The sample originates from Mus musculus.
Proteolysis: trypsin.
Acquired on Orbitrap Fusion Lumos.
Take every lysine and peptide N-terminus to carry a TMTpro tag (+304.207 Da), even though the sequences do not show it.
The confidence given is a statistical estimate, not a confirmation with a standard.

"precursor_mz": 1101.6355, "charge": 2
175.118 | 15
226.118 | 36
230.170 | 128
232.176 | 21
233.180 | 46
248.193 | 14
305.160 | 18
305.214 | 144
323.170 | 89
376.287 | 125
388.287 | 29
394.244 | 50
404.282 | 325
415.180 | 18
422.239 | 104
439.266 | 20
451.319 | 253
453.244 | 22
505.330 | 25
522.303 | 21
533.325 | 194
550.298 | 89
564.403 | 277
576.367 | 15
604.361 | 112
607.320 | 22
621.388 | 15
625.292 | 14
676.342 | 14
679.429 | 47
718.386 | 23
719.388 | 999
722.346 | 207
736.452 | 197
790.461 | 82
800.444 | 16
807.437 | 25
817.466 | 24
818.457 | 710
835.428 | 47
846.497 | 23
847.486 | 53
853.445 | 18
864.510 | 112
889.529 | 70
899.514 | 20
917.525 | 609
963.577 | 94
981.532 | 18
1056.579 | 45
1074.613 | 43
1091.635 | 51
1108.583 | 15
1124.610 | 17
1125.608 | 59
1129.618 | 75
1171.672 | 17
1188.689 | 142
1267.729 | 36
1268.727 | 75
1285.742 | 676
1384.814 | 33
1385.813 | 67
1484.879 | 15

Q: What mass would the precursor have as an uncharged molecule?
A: 2201.256 Da, obtained as 2 × (m/z − 1.00728).

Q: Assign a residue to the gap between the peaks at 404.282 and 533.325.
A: Between the peaks lies a gap of 129.043, matching glutamate (E), for which the residue mass is 129.043.

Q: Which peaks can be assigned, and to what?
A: 451.319 (y1+ +K), 564.403 (y2+ +L), 679.429 (y3+ +D), 736.452 (y4+ +G), 864.510 (y5+ +Q), 963.577 (y6+ +V), 1091.635 (y7+ +Q), 1188.689 (y8+ +P), 1285.742 (y9+ +P), 1384.814 (y10+ +V), 404.282 (b1+ +V), 533.325 (b2+ +E), 604.361 (b3+ +A), 719.388 (b4+ +D), 818.457 (b5+ +V), 917.525 (b6+ +V), 846.497 (y5-H2O+), 847.486 (y5-NH3+), 1074.613 (y7-NH3+), 1171.672 (y8-NH3+), 1267.729 (y9-H2O+), 800.444 (b5-H2O+), 899.514 (b6-H2O+), 376.287 (a1+), 505.330 (a2+), 576.367 (a3+), 790.461 (a5+), 889.529 (a6+), 226.118 (internal PQ), 323.170 (internal PPQ), 415.180 (internal EADV), 422.239 (internal VPPQ), 453.244 (internal PQVQ), 550.298 (internal PPQVQ), 607.320 (internal PPQVQG), 625.292 (internal PQVQGD), 305.214 (cleaved tag)

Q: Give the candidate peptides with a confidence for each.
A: VEADVVPPQVQGDLK - confident, 99%

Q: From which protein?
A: AHNAK nucleoprotein 2 (Ahnak2, A0A7N9VR94), residues 871 to 885.

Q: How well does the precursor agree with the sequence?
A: Calculation gives m/z 1101.6349, hence an error of +0.5 ppm.

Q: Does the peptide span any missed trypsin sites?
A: The peptide contains none.

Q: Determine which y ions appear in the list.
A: y1, y2, y3, y4, y5, y6, y7, y8, y9 and y10.